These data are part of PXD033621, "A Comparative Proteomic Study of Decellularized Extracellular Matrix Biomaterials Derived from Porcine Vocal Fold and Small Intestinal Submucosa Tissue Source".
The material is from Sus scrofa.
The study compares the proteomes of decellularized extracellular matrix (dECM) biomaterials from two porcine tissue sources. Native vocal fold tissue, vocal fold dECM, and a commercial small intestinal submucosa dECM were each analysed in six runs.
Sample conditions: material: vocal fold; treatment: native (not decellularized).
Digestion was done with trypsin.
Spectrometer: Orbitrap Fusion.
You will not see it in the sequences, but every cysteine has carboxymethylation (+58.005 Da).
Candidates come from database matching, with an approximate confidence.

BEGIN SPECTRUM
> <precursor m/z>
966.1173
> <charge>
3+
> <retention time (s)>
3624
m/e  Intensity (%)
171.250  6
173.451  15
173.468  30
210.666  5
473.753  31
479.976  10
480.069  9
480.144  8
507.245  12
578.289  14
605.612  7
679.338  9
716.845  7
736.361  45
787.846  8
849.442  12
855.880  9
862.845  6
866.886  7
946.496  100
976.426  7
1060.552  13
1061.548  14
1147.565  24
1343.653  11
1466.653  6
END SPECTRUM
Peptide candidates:
* ILQTDLSHSGQYSCSASNPLGTASSSAR	90%
Calculated monoisotopic mass: 2895.3305 Da | Precursor error: -0.1 ppm | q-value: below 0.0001 | Observed mass: 2895.330 Da
Ions assigned:
- 473.753: y10(2+)
- 507.245: y5
- 578.289: y6
- 679.338: y7
- 736.361: y8
- 787.846: b14-17(2+)
- 849.442: y9
- 866.886: b16-17(2+)
- 946.496: y10
- 1060.552: y11
- 1061.548: y11 isotope
- 1147.565: y12
- 1343.653: b12
- 1466.653: y15